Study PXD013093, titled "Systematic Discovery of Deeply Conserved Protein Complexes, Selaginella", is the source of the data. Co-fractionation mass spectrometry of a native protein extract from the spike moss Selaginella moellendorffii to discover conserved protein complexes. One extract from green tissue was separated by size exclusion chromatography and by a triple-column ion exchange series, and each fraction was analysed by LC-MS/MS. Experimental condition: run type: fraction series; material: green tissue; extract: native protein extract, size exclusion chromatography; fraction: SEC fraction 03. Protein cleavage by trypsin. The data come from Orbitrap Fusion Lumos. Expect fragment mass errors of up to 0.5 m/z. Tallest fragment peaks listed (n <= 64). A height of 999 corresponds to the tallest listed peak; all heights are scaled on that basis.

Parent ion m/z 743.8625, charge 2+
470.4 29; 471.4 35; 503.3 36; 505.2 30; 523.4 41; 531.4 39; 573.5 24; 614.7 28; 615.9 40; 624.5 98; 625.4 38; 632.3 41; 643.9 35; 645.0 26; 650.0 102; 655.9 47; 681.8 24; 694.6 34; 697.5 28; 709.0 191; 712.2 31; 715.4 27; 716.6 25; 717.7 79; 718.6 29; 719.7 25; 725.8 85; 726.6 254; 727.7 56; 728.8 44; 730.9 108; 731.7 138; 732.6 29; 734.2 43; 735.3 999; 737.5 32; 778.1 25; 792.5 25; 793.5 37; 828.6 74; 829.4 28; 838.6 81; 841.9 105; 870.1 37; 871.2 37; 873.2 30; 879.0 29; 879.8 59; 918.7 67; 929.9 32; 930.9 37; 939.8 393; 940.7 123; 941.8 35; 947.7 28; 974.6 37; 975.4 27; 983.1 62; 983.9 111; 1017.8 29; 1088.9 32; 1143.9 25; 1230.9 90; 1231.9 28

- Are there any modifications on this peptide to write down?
  No, none to report.

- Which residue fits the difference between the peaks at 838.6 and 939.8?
  Observed 101.2, residue mass 101.0, matched to threonine (T).

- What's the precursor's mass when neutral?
  Taking the proton mass 1.00728 off the m/z and then multiplying by 2 gives 1485.710 Da.

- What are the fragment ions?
  523.4: y5; 624.5: y6; 737.5: y7; 838.6: y8; 939.8: y9; 1230.9: y12; 531.4: b5-NH3; 632.3: b6-NH3; 735.3: parent-H2O^2; 625.4: y6 isotope; 940.7: y9 isotope; 1231.9: y12 isotope

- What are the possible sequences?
  QQSGFTTLTGDGFK (firm, 99%)

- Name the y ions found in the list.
  y5, y6, y7, y8, y9 and y12.

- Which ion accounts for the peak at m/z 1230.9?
  m/z 1230.9 is labelled y12, which refers to the last 12 residues (SGFTTLTGDGFK), charge 1+.

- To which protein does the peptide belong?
  23 kDa subunit of oxygen evolving system of photosystem II (SELMODRAFT_136349, D8TBL6), residues 47 to 60; it is shared, with other genes numbering 1.

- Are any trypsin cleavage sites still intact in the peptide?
  It has none.